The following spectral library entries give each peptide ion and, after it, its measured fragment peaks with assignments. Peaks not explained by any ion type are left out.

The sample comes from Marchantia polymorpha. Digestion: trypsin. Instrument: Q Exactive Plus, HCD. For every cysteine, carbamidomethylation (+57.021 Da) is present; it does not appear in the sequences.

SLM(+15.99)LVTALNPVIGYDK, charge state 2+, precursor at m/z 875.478
• (129.102, 71) "y1-H2O"
• (130.086, 49) "y1-NH3"
• (136.076, 72) "immonium Y"
• (147.112, 112) "y1"
• (169.133, 46) "PV-CO internal"
• (173.127, 86) "a2"
• (197.127, 42) "PV internal"
• (201.122, 113) "b2"
• (228.133, 42) "LN internal"
• (233.131, 128) "LM(+15.99)-CO internal"
• (244.127, 31) "y2-H2O"
• (261.125, 217) "LM(+15.99) internal"
• (262.139, 130) "y2"
• (284.160, 43) "b3-CH4SO"
• (311.170, 46) "NPV internal"
• (330.146, 77) "b3-H2O"
• (348.157, 732) "b3"
• (360.193, 211) "M(+15.99)LV internal"
• (374.210, 32) "LM(+15.99)L internal"
• (397.244, 32) "b4-CH4SO"
• (400.218, 33) "TALN internal"
• (424.250, 31) "LNPV internal"
• (425.202, 54) "y3"
• (433.247, 106) "a4"
• (443.230, 119) "b4-H2O"
• (461.241, 519) "b4"
• (482.222, 412) "y4"
• (496.309, 68) "b5-CH4SO"
• (532.317, 104) "a5"
• (542.299, 89) "b5-H2O"
• (560.308, 155) "b5"
• (595.306, 259) "y5"
• (643.345, 41) "b6-H2O"
• (661.354, 59) "b6"
• (714.387, 104) "b7-H2O"
• (732.392, 59) "b7"
• (791.425, 454) "y7"
• (827.464, 31) "b8-H2O"
• (905.467, 332) "y8"
• (1018.553, 348) "y9"
• (1089.586, 320) "y10"
• (1190.636, 999) "y11"
• (1272.675, 32) "y12-NH3"
• (1289.705, 330) "y12"
• (1402.785, 155) "y13"
How sure: high, 99%

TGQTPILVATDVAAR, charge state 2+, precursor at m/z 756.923
• (101.071, 213) "immonium Q"
• (159.076, 69) "b2"
• (175.119, 82) "y1"
• (183.149, 111) "PI-CO internal"
• (211.143, 99) "PI internal"
• (212.102, 48) "QT-H2O internal"
• (230.114, 88) "QT internal"
• (287.134, 261) "b3"
• (317.192, 36) "y3"
• (324.227, 64) "PIL internal"
• (370.171, 101) "b4-H2O"
• (371.157, 40) "b4-NH3"
• (388.182, 270) "b4"
• (416.260, 86) "y4"
• (563.336, 129) "y11^2"
• (613.856, 56) "y12^2"
• (632.338, 88) "y6"
• (693.391, 44) "b7-H2O"
• (703.373, 354) "y7"
• (747.917, 98) "parent-H2O^2"
• (802.441, 320) "y8"
• (915.525, 308) "y9"
• (1028.601, 84) "y10"
• (1125.661, 999) "y11"
• (1226.710, 129) "y12"
How sure: high, 99%

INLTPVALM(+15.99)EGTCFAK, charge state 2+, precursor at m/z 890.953
• (120.081, 81) "immonium F"
• (129.102, 104) "y1-H2O"
• (147.112, 79) "y1"
• (169.134, 107) "PV-CO internal"
• (197.128, 98) "PV internal"
• (201.123, 83) "y2-NH3"
• (215.139, 220) "LT internal"
• (228.134, 861) "b2"
• (268.165, 73) "PVA internal"
• (311.170, 125) "NLT-H2O internal"
• (329.182, 172) "NLT internal"
• (341.218, 399) "b3"
• (424.253, 123) "b4-H2O"
• (425.238, 108) "b4-NH3"
• (442.265, 221) "b4"
• (670.320, 497) "y12^2"
• (683.317, 92) "y6"
• (720.847, 97) "y13^2"
• (895.394, 65) "y8-CH4SO"
• (959.395, 102) "y8"
• (1072.474, 163) "y9"
• (1143.516, 241) "y10"
• (1275.639, 474) "y12-CH4SO"
• (1339.636, 999) "y12"
• (1440.674, 138) "y13"
How sure: high, 99%